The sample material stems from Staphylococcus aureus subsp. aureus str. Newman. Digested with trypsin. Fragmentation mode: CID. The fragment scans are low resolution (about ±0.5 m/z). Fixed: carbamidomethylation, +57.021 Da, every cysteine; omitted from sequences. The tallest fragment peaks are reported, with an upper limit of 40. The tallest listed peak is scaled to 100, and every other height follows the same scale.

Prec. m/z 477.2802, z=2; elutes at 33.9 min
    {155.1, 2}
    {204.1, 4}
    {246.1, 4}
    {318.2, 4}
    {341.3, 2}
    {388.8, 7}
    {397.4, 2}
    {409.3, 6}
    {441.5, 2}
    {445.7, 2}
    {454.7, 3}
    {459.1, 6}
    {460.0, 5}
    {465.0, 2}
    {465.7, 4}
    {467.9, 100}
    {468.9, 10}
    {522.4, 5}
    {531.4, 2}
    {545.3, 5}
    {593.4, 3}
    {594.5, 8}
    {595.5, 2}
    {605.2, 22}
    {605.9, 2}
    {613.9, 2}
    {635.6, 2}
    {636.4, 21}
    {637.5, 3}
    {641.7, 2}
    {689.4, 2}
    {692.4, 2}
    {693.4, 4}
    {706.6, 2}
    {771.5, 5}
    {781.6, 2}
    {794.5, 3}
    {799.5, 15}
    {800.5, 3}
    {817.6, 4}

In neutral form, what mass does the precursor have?
952.546 Da, found by subtracting 1.00728 from the m/z and multiplying the difference by 2.

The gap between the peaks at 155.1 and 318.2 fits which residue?
The spacing comes out at 163.1. That corresponds to tyrosine (Y), residue mass 163.1.

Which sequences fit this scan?
R[+10.0083]LEINYK[+8.0142]
ID confidence: 95%

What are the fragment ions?
155.1 is y1, 318.2 is y2, 545.3 is y4, 409.3 is b3, 522.4 is b4, 636.4 is b5, 799.5 is b6, 771.5 is a6, 467.9 is parent-H2O²⁺, 637.5 is b5 M+1, 800.5 is b6 M+1

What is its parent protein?
Uncharacterized N-acetyltransferase SAV1176 (SAV1176, Q931T2), residues 6 to 12.

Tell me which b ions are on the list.
b3, b4, b5 and b6.